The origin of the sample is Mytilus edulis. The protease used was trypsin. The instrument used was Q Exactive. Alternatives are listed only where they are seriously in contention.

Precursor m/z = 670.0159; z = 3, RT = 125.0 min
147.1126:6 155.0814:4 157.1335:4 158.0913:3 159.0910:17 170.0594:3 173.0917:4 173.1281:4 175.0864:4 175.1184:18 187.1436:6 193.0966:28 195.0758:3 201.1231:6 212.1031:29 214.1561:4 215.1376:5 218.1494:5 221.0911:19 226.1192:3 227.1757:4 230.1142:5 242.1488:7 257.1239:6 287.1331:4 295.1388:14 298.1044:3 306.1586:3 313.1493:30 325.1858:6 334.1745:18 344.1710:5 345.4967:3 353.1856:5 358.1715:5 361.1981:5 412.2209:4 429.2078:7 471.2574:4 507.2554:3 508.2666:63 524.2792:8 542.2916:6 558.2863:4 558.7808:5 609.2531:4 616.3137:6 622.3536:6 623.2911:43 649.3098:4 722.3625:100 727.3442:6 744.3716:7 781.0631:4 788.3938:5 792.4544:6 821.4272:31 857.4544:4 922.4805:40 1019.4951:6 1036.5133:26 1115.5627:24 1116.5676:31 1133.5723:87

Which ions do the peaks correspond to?
175.12 (y1+ +R), 361.20 (y2+ +W), 508.27 (y3+ +F), 623.29 (y4+ +D), 722.36 (y5+ +V), 821.43 (y6+ +V), 922.48 (y7+ +T), 1036.51 (y8+ +N), 1133.57 (y9+ +P), 221.09 (b2+ +GY), 334.17 (b3+ +I), 158.09 (y1-NH3+), 344.17 (y2-NH3+), 1019.50 (y8-NH3+), 1115.56 (y9-H2O+), 558.29 (y9-H2O++), 558.78 (y9-NH3++), 616.31 (b6-H2O+), 744.37 (b8-H2O+), 857.45 (b9-H2O+), 193.10 (a2+), 155.08 (int AT-H2O), 173.09 (int AT), 173.13 (int TV-CO), 201.12 (int TV), 212.10 (int PN), 230.11 (int TQ), 242.15 (int GAL), 257.12 (int QGA), 287.13 (int TQG), 295.14 (int PNT-H2O), 313.15 (int PNT), 325.19 (int LPN), 358.17 (int ATQG), 412.22 (int PNTV), 159.09 (Imm-W), 1116.57 (y9-H2O+ M+1)

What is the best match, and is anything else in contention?
GYIATQGALPNTVVDFWR [0.99]

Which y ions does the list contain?
y1, y2, y3, y4, y5, y6, y7, y8 and y9.